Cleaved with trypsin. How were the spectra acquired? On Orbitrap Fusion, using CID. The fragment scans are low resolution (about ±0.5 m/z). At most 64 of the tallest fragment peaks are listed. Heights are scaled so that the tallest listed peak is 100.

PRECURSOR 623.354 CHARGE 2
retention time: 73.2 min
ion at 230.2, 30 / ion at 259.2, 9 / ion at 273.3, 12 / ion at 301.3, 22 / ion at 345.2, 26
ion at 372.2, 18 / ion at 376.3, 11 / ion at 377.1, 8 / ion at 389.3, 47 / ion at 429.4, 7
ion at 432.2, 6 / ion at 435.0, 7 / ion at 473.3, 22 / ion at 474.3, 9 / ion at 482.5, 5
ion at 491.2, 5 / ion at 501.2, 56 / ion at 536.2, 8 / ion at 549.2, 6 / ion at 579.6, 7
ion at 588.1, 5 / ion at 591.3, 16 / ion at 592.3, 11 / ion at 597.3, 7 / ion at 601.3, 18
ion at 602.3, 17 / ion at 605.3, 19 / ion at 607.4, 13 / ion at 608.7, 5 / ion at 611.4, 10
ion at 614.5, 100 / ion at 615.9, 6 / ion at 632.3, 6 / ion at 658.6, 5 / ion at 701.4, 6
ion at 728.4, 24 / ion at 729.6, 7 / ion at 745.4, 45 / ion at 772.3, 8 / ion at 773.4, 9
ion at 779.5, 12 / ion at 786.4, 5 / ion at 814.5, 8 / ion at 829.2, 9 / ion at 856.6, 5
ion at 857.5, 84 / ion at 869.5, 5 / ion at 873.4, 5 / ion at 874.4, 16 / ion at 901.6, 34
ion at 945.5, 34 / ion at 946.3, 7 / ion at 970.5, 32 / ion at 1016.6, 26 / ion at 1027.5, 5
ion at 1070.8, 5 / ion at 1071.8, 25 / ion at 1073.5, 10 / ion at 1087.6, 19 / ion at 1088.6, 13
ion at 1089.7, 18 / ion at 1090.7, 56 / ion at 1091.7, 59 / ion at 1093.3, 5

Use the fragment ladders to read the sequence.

Precursor (2+) at m/z 623.354: neutral mass 1244.693 Da.

The y series goes from the C-terminus, and its starting value is water plus a proton (19.018):
y ion 389.3: +370.3 = an unassigned stretch
y ion 632.3: +243.0 = a gap that may be D + Q, or E + N, or G + W, or R + S (this step gives no order)
y ion 745.4: +113.1 = L/I
y ion 874.4: +129.0 = E
y ion 945.5: +71.1 = A
Delta mass, final y ion to intact peptide (MH+): 300.2 = A with the terminal +229.16

With a proton (1.007) as the starting point, the b ladder from the N-terminus reads:
b1 301.3: +300.3 = A with the terminal +229.16
b2 372.2: +70.9 = A
b3 501.2: +129.0 = E
b5 728.4: +227.2 = a gap that may be A + R, or L/I + N, or Q + V (this step gives no order)
b6 857.5: +129.1 = E
b7 970.5: +113.0 = L/I
Whole peptide (MH+, less water) minus the last b ion: 257.2 = a gap that may be A + W, or C(+57.02) + P, or E + Q, or R + T (this step gives no order)

From b 728.4, y 632.3 and the neutral mass: 114.0 = N

Together the steps give (+229.16)-AAELNEL<257.2>, with each open stretch written as its mass. Leu and Ile weigh the same, so both are written L.

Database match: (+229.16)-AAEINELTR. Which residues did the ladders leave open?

257.2 = TR (calculated 257.149)
Total: 1244.693 Da calculated, 1244.693 Da from the precursor.

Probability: 99%
Identified fragments:
  259.2 y2-NH3
  273.3 a1
  301.3 b1
  372.2 b2
  389.3 y3
  473.3 a3
  501.2 b3
  614.5 p-H2O^2
  632.3 y5
  728.4 b5
  745.4 y6
  856.6 y7-H2O
  857.5 b6
  874.4 y7
  945.5 y8
  946.3 y8+i
  970.5 b7